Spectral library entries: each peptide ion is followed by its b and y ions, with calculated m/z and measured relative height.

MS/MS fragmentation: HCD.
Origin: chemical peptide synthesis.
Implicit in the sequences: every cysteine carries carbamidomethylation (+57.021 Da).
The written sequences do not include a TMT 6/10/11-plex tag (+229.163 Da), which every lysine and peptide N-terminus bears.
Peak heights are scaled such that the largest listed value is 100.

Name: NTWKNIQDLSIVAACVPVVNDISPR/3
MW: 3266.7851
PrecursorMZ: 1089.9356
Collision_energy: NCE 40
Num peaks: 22
272.172 7 y2
344.213 7 b1
359.204 4 y3
445.261 7 b2
472.288 32 y4
494.803 4 b4 2+
551.824 22 b5 2+
608.366 12 b6 2+
672.395 13 b7 2+
729.909 100 b8 2+
786.451 25 b9 2+
829.967 48 b10 2+
886.509 14 b11 2+
936.043 12 b12 2+
971.562 6 b13 2+
988.598 6 b4
996.547 42 y9
1095.616 6 y10
1255.646 7 y11
1326.683 13 y12
1397.721 19 y13
1496.789 8 y14

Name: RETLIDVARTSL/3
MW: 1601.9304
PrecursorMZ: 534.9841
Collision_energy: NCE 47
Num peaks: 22
132.102 8 y1
193.639 12 b1 2+
219.134 7 y2
258.161 9 b2 2+
308.684 15 b3 2+
320.182 1 y3
365.226 9 b4 2+
386.271 3 b1
421.768 7 b5 2+
476.283 4 y4
479.282 100 b6 2+
528.816 13 b7 2+
547.320 12 y5
564.335 7 b8 2+
616.362 7 b3
646.388 26 y6
729.446 5 b4
761.415 28 y7
842.530 1 b5
874.499 7 y8
957.557 9 b6
987.583 2 y9

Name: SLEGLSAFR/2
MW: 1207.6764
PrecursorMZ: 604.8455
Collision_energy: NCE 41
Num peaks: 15
175.119 100 y1
317.202 42 b1
322.187 7 y2
393.224 8 y3
430.286 21 b2
480.257 12 y4
559.329 36 b3
593.341 4 y5
616.350 76 b4
650.362 46 y6
729.434 42 b5
779.405 16 y7
816.466 51 b6
887.504 17 b7
892.489 15 y8

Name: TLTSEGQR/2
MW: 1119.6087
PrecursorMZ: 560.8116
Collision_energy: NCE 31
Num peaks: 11
175.119 60 y1
331.218 26 b1
360.199 81 y3
444.302 8 b2
545.350 23 b3
632.382 11 b4
677.321 23 y6
761.424 100 b5
790.405 35 y7
818.446 26 b6
946.504 36 b7

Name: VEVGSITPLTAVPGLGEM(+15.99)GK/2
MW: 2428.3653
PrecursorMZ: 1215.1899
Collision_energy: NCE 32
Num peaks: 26
329.239 21 b1
376.276 8 y1
433.297 15 y2
458.281 41 b2
557.350 38 b3
580.333 10 y3
614.371 17 b4
701.403 36 b5
709.375 3 y4
757.926 1 y13 2+
766.397 14 y5
814.487 57 b6
879.481 3 y6
915.535 91 b7
936.502 4 y7
1012.588 2 b8
1033.555 100 y8
1125.672 12 b9
1132.623 10 y9
1203.661 7 y10
1226.719 10 b10
1297.756 17 b11
1304.708 5 y11
1396.825 35 b12
1514.845 12 y13
1615.893 4 y14

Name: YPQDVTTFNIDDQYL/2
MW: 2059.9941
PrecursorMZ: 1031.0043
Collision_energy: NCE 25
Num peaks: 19
132.102 6 y1
295.165 33 y2
393.234 58 b1
423.224 7 y3
538.251 3 y4
618.345 12 b3
733.372 33 b4
766.362 4 y6
832.440 100 b5
880.405 6 y7
933.488 70 b6
1027.473 5 y8
1034.536 62 b7
1181.604 72 b8
1295.647 51 b9
1408.731 41 b10
1523.758 14 b11
1638.785 12 b12
1766.844 7 b13

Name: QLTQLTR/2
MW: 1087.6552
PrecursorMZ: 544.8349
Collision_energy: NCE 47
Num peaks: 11
175.119 100 y1
276.167 9 y2
358.229 61 b1
389.251 8 y3
471.313 34 b2
517.309 6 y4
572.361 34 b3
618.357 7 y5
700.419 28 b4
731.441 10 y6
813.503 3 b5

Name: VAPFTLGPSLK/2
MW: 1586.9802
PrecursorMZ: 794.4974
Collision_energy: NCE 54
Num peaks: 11
329.239 100 b1
376.276 28 y1
400.276 44 b2
489.360 8 y2
497.328 4 b3
576.392 4 y3
644.397 6 b4
673.445 6 y4
730.466 6 y5
745.445 3 b5
843.550 1 y6

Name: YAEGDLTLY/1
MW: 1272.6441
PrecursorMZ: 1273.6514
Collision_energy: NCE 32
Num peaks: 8
393.234 21 b1
464.271 18 b2
593.313 26 b3
650.335 8 b4
765.362 100 b5
878.446 31 b6
979.493 39 b7
1092.578 15 b8

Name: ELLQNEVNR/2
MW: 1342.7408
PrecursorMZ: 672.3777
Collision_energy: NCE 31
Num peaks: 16
175.119 47 y1
289.162 10 y2
359.213 59 b1
388.230 33 y3
472.297 54 b2
517.273 6 y4
585.381 61 b3
631.316 17 y5
713.440 65 b4
759.374 29 y6
827.482 42 b5
872.458 51 y7
956.525 100 b6
985.543 84 y8
1055.593 37 b7
1169.636 43 b8

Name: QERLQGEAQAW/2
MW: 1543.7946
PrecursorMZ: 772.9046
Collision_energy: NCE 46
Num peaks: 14
205.097 100 y1
276.134 20 y2
358.229 91 b1
442.761 18 b5 2+
471.272 16 b6 2+
487.271 96 b2
535.793 93 b7 2+
571.312 13 b8 2+
635.341 9 b9 2+
643.372 33 b3
756.457 42 b4
941.537 20 b6
1070.579 73 b7
1141.616 22 b8

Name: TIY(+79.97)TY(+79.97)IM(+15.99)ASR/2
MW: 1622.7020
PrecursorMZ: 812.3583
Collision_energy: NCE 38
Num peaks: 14
175.119 95 y1
262.151 57 y2
331.218 100 b1
333.188 63 y3
444.302 75 b2
480.223 7 y4
593.308 4 y5
687.332 36 b3
788.379 25 b4
937.385 6 y7
1031.409 37 b5
1144.493 18 b6
1180.415 3 y8
1449.598 3 b9

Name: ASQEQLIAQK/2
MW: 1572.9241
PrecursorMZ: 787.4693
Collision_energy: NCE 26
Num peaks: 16
301.207 30 b1
376.276 39 y1
504.334 38 y2
516.298 34 b3
575.371 100 y3
645.341 47 b4
688.456 32 y4
773.399 38 b5
801.540 34 y5
886.483 51 b6
929.598 28 y6
999.567 100 b7
1058.641 26 y7
1070.604 45 b8
1198.663 39 b9
1273.731 55 y9

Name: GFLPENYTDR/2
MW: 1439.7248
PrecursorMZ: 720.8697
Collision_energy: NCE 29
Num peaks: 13
175.119 100 y1
287.192 10 b1
434.260 29 b2
447.701 6 y7 2+
547.344 79 b3
668.300 33 y5
773.440 40 b5
887.482 18 b6
894.395 73 y7
1007.479 17 y8
1050.546 9 b7
1154.548 18 y9
1266.620 78 b9